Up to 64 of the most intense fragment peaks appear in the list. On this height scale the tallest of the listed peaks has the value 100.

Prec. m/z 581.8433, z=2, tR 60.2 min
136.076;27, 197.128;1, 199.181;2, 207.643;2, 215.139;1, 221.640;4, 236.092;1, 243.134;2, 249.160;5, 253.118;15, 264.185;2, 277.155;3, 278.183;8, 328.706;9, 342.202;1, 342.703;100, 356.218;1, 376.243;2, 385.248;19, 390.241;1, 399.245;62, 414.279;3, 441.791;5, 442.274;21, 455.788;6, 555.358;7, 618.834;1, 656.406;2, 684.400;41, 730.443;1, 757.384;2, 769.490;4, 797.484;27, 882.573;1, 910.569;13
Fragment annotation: 136.076 -> immonium Y | 215.139 -> int(LE-CO) | 243.134 -> int(LE) | 249.160 -> int(IY-CO) | 253.118 -> y2 | 277.155 -> int(IY) | 356.218 -> int(LEI) | 390.241 -> b4-H2O 2+ | 399.245 -> b4 2+ | 414.279 -> a1 | 442.274 -> b1 | 455.788 -> b5 2+ | 555.358 -> b2 | 656.406 -> a3 | 684.400 -> b3 | 769.490 -> a4 | 797.484 -> b4 | 882.573 -> a5 | 910.569 -> b5
Interpretation: (+304.21)-HLEIIYA
Estimated probability: 0.95
Calculated mass: 1161.6718 Da; Matched intensity: 60%; Bond coverage: 5 of 6; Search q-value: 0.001; Organism: Mus musculus; Neutral mass: 1161.672 Da; Residues whose order the peaks leave open: Y6-A7

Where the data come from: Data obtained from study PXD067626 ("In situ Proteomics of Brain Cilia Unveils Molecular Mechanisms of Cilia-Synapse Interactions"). Organism: Mus musculus. The sample: extract: streptavidin-enriched biotinylated proteins; fraction: fraction 5. Protease: trypsin. Ion dissociation was performed by HCD.